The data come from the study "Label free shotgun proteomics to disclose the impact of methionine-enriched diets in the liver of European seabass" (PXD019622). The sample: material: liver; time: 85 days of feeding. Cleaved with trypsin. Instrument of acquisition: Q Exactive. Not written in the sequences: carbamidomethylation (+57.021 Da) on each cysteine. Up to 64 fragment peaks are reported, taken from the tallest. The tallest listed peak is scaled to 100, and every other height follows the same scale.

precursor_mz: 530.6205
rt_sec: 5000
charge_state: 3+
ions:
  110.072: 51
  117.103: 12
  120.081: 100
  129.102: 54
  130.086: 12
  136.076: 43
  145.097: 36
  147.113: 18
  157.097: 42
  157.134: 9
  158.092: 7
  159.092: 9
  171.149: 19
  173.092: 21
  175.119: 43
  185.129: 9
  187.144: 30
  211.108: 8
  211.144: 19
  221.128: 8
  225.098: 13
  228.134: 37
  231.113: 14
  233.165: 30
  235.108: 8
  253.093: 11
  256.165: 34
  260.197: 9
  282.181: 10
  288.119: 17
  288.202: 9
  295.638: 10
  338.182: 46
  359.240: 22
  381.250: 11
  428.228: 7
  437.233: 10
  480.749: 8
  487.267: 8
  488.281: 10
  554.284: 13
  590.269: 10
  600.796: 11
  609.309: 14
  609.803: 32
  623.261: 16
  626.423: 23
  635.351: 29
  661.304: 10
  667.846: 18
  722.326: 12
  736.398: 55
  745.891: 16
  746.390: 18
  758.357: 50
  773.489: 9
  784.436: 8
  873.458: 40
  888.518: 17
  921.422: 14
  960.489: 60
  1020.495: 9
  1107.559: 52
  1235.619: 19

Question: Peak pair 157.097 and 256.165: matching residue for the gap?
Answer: Subtraction gives 99.068, which matches the residue mass of valine (V) (99.068).

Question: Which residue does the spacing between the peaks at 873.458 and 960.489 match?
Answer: Delta = 87.031; match: serine (S) (residue mass 87.032).

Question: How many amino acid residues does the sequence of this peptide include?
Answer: It has 14 residues.

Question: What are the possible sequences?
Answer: VGVVQFSHTFEAIR
Match confidence: 99%

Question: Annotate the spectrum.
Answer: 110.072 (immonium H), 120.081 (immonium F), 129.102 (a2), 157.097 (b2), 157.134 (int(AI-CO)), 158.092 (y1-NH3), 175.119 (y1), 185.129 (int(AI)), 225.098 (int(SH)), 228.134 (int(VQ)), 235.108 (int(FS)), 256.165 (b3), 288.202 (y2), 359.240 (y3), 428.228 (y7-H2O++), 437.233 (y7++), 480.749 (y8++), 488.281 (y4), 554.284 (y9++), 609.309 (y10-H2O++), 609.803 (y10-NH3++), 635.351 (y5), 667.846 (y11++), 736.398 (y6), 745.891 (y13++), 746.390 (y13++ isotope), 873.458 (y7), 960.489 (y8), 1107.559 (y9), 1235.619 (y10)

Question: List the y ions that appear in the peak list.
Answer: y1, y2, y3, y4, y5, y6, y7, y8, y9, y10, y11 and y13.